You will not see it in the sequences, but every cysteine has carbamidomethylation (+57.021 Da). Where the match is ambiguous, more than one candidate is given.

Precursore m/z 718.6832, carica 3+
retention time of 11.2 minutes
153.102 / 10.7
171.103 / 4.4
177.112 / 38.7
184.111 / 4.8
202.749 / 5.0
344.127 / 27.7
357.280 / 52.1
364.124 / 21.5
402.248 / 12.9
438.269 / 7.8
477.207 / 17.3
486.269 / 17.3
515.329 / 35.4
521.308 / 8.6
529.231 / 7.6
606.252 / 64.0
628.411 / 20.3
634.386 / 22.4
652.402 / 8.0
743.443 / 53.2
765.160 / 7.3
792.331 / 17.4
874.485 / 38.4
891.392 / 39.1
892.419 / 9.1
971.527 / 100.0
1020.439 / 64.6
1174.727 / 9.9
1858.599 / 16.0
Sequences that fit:
1) EN[Ammonia-loss]HLEWVEYPMDILLNR (outside chance)
2) EN[Ammonia-loss]HLEWVEYPMDILINR (outside chance)
The I/L forms fit the peaks equally well.
Ions assigned for the leading candidate:
153.102 / 10.7 unassigned
171.103 / 4.4 unassigned
177.112 / 38.7 unassigned
184.111 / 4.8 unassigned
202.749 / 5.0 unassigned
344.127 / 27.7 internal-PMD
357.280 / 52.1 unassigned
364.124 / 21.5 b3
402.248 / 12.9 y3
438.269 / 7.8 unassigned
477.207 / 17.3 b4
486.269 / 17.3 y8^2
515.329 / 35.4 y4
521.308 / 8.6 unassigned
529.231 / 7.6 unassigned
606.252 / 64.0 b5
628.411 / 20.3 y5
634.386 / 22.4 unassigned
652.402 / 8.0 unassigned
743.443 / 53.2 y6
765.160 / 7.3 unassigned
792.331 / 17.4 b6
874.485 / 38.4 y7
891.392 / 39.1 b7
892.419 / 9.1 unassigned
971.527 / 100.0 y8
1020.439 / 64.6 b8
1174.727 / 9.9 unassigned
1858.599 / 16.0 unassigned

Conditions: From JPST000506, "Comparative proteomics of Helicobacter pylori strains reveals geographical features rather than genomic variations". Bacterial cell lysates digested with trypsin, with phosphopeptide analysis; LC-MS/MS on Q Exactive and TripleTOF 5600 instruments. Sample details: organism: Helicobacter pylori. Protease for the digest: trypsin.